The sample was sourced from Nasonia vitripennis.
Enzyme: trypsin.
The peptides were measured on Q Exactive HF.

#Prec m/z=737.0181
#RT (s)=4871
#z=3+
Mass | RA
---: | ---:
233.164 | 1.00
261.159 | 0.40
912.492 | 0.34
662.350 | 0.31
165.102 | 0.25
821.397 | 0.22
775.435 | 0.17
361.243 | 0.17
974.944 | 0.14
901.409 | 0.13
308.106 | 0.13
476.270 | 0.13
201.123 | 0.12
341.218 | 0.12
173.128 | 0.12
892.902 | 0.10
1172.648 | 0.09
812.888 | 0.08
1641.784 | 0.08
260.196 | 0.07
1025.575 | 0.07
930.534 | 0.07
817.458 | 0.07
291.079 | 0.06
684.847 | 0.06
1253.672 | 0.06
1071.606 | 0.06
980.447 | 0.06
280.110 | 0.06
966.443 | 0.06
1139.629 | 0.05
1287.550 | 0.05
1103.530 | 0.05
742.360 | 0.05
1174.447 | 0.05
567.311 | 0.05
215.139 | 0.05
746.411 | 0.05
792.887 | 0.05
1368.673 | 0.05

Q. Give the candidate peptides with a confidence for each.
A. FIFC[+57.0215]GTDDNNIHIWDTLK
Estimated confidence: near certain

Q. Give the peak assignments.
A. 215.139 [int. TL] | 233.164 [a2] | 260.196 [y2] | 261.159 [b2] | 280.110 [int. FC[+57.0215]-CO] | 308.106 [int. FC[+57.0215]] | 361.243 [y3] | 476.270 [y4] | 662.350 [y5] | 684.847 [y11++] | 742.360 [y12++] | 775.435 [y6] | 792.887 [y13++] | 812.888 [y14-NH3++] | 821.397 [y14++] | 892.902 [y15-NH3++] | 901.409 [y15++] | 912.492 [y7] | 974.944 [y16++] | 1025.575 [y8] | 1139.629 [y9] | 1253.672 [y10] | 1641.784 [y14]

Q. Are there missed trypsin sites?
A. Missed cleavages: none.

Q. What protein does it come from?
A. Guanine nucleotide-binding protein subunit beta-2 (100117548, A0A7M7G6Y5), residues 290 to 307.

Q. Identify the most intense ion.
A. The peak at m/z 233.164 comes from a2, that is, the first 2 residues (FI), charge 1+, minus CO.